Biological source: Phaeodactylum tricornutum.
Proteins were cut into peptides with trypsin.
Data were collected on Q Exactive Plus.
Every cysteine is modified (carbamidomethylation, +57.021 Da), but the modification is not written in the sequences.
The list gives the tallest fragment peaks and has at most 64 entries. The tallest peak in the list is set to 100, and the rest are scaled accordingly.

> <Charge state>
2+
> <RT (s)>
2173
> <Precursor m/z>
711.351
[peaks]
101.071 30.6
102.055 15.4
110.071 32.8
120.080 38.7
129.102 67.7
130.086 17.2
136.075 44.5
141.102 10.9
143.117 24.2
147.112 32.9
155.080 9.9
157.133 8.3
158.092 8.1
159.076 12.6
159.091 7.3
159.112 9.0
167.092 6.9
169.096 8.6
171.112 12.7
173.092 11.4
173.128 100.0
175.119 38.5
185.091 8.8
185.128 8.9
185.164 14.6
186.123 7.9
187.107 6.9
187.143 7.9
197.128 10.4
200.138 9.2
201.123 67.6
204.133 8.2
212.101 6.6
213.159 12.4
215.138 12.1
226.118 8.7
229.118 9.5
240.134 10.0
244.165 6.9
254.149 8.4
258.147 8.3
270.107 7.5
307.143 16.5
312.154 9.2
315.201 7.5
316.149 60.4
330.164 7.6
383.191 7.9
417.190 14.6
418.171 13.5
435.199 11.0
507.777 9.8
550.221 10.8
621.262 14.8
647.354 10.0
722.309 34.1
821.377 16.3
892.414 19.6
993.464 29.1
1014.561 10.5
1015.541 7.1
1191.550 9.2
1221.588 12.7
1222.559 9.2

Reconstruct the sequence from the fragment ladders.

The precursor, m/z 711.351 with charge state 2+, has neutral mass 1420.687 Da.

The y ions, taken from the C-terminus, build up from water plus a proton (19.018):
y1 147.112: +128.094 = K
y2 307.143: +160.031 = C(+57.02)
y3 435.199: +128.056 = Q
y4 550.221: +115.022 = D
y5 621.262: +71.041 = A
y6 722.309: +101.047 = T
y7 821.377: +99.068 = V
y8 892.414: +71.037 = A
y9 993.464: +101.050 = T
Interval from the last y ion to the full peptide (MH+): 428.23 = residues not identified by this step

The b series is read from the N-terminus and starts from a proton (1.007):
b2 201.123: +200.116 = a gap that could be L/I + S, or T + V
b3 316.149: +115.026 = D

From b 316.149, y 993.464 and the neutral mass: 113.09 = L/I

Together the steps give [200.116]DLTAVTADQCK, with each open stretch written as its mass. L stands for leucine or isoleucine, which have the same mass.

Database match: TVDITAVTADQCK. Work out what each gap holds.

Gap 200.116 -> TV (200.116)
The peptide's calculated mass is 1420.687 Da.

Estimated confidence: 99%
Peak assignments: 101.071 is Q immonium, 129.102 is y(1)-H2O, 130.086 is y(1)-NH3, 143.117 is int AV-CO, 147.112 is y(1), 155.080 is int TA-H2O, 171.112 is int AV, 173.092 is int TA, 173.128 is a(2), 187.143 is int IT-CO, 197.128 is int IT-H2O, 201.123 is b(2), 215.138 is int IT, 229.118 is int DI, 307.143 is y(2), 312.154 is int DIT-H2O, 316.149 is b(3), 330.164 is int DIT, 417.190 is y(3)-H2O, 418.171 is y(3)-NH3, 435.199 is y(3), 550.221 is y(4), 621.262 is y(5), 722.309 is y(6), 821.377 is y(7), 892.414 is y(8), 993.464 is y(9)